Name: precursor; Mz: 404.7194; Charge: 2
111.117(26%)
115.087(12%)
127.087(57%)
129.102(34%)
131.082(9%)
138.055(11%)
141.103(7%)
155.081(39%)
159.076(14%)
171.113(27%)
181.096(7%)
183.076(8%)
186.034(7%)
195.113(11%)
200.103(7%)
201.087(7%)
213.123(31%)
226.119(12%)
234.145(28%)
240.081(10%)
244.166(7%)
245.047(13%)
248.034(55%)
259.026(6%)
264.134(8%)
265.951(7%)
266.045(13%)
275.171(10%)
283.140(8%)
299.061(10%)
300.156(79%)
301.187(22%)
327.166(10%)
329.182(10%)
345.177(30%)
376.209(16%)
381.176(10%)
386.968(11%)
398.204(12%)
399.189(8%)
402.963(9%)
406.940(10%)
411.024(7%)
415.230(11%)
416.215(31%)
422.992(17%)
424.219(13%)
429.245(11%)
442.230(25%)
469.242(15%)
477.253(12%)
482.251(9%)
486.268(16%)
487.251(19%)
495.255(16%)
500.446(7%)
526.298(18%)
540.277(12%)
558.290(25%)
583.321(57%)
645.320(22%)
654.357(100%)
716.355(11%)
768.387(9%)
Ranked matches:
1. GPAGPQGPK: secure, 99%
Modified residues: none | Elemental formula: C35H57N11O11 | Monoisotopic mass: 807.4239 Da | Mass error: +0.4 ppm | Share of listed intensity explained: 32% | Precursor neutral mass: 807.424 Da | Stretches of unproven order: P8-K9
Fragment ions: 654.357 y7, 127.087 a2, 583.321 y6, 155.081 b2, 129.102 y1-H2O, 301.187 y3, 526.298 y5, 376.209 y8²⁺, 226.119 b3, 429.245 y4, 283.140 b4, 244.166 y2

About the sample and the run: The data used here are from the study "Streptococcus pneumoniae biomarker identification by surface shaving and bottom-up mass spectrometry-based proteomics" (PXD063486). Organism: Streptococcus pneumoniae. The sample: strain: CCUG 17113; material: intact cells (surface-shaved peptides); medium: Columbia agar with 5% horse blood; time: 18 h (stationary phase); extract: trypsin surface shaving; method: Orbitrap Fusion Lumos, DDA. Peptides were produced with trypsin as the protease.